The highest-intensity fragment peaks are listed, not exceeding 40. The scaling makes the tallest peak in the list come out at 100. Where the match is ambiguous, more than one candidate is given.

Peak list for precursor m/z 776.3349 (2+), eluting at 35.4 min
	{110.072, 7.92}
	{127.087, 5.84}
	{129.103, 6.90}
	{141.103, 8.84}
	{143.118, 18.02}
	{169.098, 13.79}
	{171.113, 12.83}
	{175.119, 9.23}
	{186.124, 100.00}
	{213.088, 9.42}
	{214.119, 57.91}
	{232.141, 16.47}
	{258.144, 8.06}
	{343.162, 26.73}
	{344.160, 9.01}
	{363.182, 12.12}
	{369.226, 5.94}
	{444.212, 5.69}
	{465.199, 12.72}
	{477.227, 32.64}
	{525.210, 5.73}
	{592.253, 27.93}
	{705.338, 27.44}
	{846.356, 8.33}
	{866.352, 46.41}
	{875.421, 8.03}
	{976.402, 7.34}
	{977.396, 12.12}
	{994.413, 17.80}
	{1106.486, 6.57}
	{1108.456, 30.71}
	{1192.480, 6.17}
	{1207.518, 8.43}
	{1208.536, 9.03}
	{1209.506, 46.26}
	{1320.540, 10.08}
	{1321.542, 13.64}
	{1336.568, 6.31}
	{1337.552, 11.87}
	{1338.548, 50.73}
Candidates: {"NVETNQ[Deamidated]C[Carbamidomethyl]LDNMGR": 0.95}
Monoisotopic mass: 1550.6453 Da | Error: +6.4 ppm | Explained intensity: 64% | Source protein: Polypeptide N-acetylgalactosaminyltransferase 13 (GALNT13, Q8IUC8) | Position in protein: 435-447
Fragment ions: 175.119 (y1 +R), 232.141 (y2 +G), 363.182 (y3 +M), 477.227 (y4 +N), 592.253 (y5 +D), 705.338 (y6 +L), 994.413 (y8 +Q[Deamidated]C[Carbamidomethyl]), 1108.456 (y9 +N), 1209.506 (y10 +T), 1338.548 (y11 +E), 214.119 (b2 +NV), 343.162 (b3 +E), 444.212 (b4 +T), 976.402 (y8-H2O), 1192.480 (y10-NH3), 186.124 (a2)

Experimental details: This one is from Homo sapiens. Proteolytic enzyme: trypsin. Fragmentation = HCD.